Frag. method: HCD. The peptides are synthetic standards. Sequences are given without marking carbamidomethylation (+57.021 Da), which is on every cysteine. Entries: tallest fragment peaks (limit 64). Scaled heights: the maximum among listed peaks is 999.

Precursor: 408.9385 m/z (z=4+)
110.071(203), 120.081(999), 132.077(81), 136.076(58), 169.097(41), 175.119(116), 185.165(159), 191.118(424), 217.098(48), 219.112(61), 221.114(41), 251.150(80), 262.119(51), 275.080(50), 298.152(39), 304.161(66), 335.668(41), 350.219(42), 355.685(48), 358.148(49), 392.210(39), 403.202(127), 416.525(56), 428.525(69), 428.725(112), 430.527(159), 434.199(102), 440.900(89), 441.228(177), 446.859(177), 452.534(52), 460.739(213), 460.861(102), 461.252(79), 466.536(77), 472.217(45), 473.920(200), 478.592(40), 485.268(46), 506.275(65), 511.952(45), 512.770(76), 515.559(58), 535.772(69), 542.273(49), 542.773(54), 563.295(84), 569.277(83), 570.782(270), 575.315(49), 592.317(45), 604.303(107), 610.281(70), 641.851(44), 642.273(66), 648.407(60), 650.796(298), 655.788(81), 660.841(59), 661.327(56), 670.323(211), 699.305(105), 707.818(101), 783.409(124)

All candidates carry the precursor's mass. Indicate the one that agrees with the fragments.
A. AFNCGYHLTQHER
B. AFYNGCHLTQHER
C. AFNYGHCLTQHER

A, which is AFNCGYHLTQHER. Matched b and y ion counts: 16 for A, 13 for B and 14 for C.

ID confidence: 99%
Assigned peaks:
110.07 imm H
120.08 imm F
136.08 imm Y
175.12 y1
191.12 a2
219.11 b2
221.11 y3²⁺
251.15 int HL
262.12 int FN
275.08 int NC
304.16 y2
335.67 y5²⁺
358.15 int GYH
392.21 y6²⁺
434.20 y10³⁺
460.74 y7²⁺
472.22 y11³⁺
542.27 y8²⁺
542.77 y8²⁺+i
569.28 y4
570.78 y9²⁺
650.80 y10²⁺
670.32 y5
699.31 y11-NH3²⁺
707.82 y11²⁺
783.41 y6